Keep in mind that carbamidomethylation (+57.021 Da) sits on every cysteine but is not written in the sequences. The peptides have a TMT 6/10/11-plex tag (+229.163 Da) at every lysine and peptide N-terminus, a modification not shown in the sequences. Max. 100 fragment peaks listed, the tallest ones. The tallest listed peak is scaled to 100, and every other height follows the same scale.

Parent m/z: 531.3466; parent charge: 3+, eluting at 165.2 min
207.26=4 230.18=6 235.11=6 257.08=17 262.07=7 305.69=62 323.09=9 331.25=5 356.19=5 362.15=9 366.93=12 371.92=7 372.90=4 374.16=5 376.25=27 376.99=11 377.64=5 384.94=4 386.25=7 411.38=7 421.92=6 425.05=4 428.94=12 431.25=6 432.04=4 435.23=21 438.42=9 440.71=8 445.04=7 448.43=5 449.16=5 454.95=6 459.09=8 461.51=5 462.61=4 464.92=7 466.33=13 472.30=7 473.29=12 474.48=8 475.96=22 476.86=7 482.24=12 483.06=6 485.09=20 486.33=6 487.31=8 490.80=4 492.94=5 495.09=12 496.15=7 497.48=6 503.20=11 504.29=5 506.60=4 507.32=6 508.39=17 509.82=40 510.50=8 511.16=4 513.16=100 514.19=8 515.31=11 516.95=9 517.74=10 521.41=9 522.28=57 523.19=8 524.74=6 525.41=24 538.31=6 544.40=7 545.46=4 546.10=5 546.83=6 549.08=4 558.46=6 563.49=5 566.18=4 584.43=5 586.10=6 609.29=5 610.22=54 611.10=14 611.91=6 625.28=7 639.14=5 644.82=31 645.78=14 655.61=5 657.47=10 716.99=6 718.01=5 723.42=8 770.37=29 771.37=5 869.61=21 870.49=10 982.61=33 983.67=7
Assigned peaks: y2^2 (257.08), y3^2 (305.69), y4^2 (362.15), y1 (376.25), b6^2 (435.23), y2 (513.16), y2 M+1 (514.19), precursor-H2O^3 (525.41), y3 (610.22), y3 M+1 (611.10), b4 (657.47), y4 (723.42), b5 (770.37), b5 M+1 (771.37), b6 (869.61), b6 M+1 (870.49), b7 (982.61), b7 M+1 (983.67)
Sequence: ILNSIVLPHK
Confidence in the match: very high
Modified residues: only the fixed ones | Elemental formula: C69[13C]8H132N16[15N]2O17 | Mass error: -3.0 ppm | Intensity explained: 40% | Organism: Rattus norvegicus | Measured neutral mass: 1591.018 Da | Order taken from the database: I1-S4

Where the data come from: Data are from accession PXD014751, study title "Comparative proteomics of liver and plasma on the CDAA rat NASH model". Material from Rattus norvegicus was analysed. Sample conditions: strain: Han Wistar (RjHan:WI); time: 12 weeks on diet; diet: CDAA and CSAA animals mixed in one TMT plex. The sample was digested using trypsin. Measured on Orbitrap Fusion Lumos (CID). Fragment masses are of low resolution, good to about 0.5 m/z.